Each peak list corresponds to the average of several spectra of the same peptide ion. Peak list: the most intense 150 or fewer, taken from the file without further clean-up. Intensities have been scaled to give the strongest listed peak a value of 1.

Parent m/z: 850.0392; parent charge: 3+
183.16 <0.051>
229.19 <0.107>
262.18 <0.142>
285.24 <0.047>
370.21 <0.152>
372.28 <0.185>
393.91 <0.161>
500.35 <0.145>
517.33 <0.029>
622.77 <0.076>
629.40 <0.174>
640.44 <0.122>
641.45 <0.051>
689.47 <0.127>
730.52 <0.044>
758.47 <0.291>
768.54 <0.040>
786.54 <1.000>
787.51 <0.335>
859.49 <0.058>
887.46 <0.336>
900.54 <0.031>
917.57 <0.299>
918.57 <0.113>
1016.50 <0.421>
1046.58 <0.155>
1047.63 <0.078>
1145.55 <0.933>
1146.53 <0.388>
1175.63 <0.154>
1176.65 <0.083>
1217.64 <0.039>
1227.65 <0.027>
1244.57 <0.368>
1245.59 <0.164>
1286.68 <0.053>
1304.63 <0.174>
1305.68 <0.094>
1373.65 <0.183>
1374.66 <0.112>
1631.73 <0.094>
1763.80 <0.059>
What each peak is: 786.54 (y6), 1145.55 (b9), 1016.50 (b8), 1146.53 (b9 13C), 1244.57 (b10), 887.46 (b7), 787.51 (y6 13C), 917.57 (y7), 758.47 (b6), 372.28 (y3-H2O), 1373.65 (b11), 1304.63 (y10), 629.40 (b5), 1245.59 (b10 13C), 393.91 (y6^2), 1046.58 (y8), 1175.63 (y9), 500.35 (b4), 262.18 (y2), 689.47 (y5), 918.57 (y7 13C), 1374.66 (b11 13C), 1631.73 (b13), 1305.68 (y10 13C), 1176.65 (y9 13C), 1047.63 (y8 13C), 622.77 (b10^2), 859.49 (a7), 1286.68 (y10-H2O), 730.52 (a6), 768.54 (y6-H2O), 900.54 (y7-NH3), 1227.65 (b10-NH3)
Likeliest peptide: RDVEEEEEEVEEEMPWIQDK (secure, 99%)
Chemical formula: C107H162N26O44S | Calculated mass: 2547.0959 Da

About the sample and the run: Species of origin: Zea mays. Fragmented by HCD. Fragment m/z values are accurate only to about 0.5.